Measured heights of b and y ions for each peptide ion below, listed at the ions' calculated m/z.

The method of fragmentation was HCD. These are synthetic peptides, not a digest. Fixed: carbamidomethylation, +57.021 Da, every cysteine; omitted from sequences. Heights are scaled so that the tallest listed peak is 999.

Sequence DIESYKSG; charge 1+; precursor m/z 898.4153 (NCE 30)
229.118	814	b2
291.166	999	y3
358.161	741	b3
445.193	659	b4
454.230	288	y4
541.262	330	y5
608.256	93	b5
670.304	155	y6
783.388	93	y7
823.383	381	b7

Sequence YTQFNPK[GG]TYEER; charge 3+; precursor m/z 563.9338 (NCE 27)
175.119	40	y1
265.118	150	b2
298.637	10	y4 2+
304.162	110	y2
349.161	10	y5 2+
393.177	60	b3
433.204	90	y3
470.230	30	y6 2+
497.243	20	b7 2+
518.757	999	y7 2+
540.245	50	b4
575.778	120	y8 2+
596.267	250	y4
649.312	90	y9 2+
654.288	120	b5
697.315	699	y5
713.341	80	y10 2+
751.341	30	b6
763.865	140	y11 2+
939.453	40	y6
1036.506	210	y7
1150.549	70	y8
1297.617	30	y9

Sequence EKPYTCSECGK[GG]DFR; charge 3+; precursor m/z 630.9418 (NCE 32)
175.119	200	y1
258.145	60	b2
322.187	719	y2
340.180	70	y4 2+
368.690	50	y5 2+
437.214	440	y3
448.706	160	y6 2+
556.743	70	y8 2+
636.758	150	y9 2+
679.352	190	y4
687.282	290	y10 2+
736.374	679	y5
768.814	140	y11 2+
817.340	999	y12 2+
866.371	70	b7
881.388	40	y13 2+
896.404	679	y6
995.414	60	b8
1025.447	320	y7
1112.479	490	y8
1272.510	350	y9
1373.557	509	y10
1536.621	90	y11

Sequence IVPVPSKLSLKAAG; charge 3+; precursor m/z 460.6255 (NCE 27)
213.160	280	b2
218.114	20	y3
346.208	20	y4
394.255	20	y8 2+
437.771	20	y9 2+
459.293	10	y5
486.298	999	y10 2+
535.832	50	y11 2+
546.325	40	y6
584.358	310	y12 2+
659.409	20	y7
971.588	170	y10

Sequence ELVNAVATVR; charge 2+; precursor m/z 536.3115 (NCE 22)
175.119	190	y1
243.134	679	b2
274.187	80	y2
342.202	180	b3
365.714	80	y7 2+
375.235	230	y3
415.248	270	y8 2+
446.272	999	y4
456.245	60	b4
471.790	30	y9 2+
527.282	300	b5
545.341	729	y5
616.378	350	y6
626.351	70	b6
697.388	20	b7
730.421	809	y7
829.489	390	y8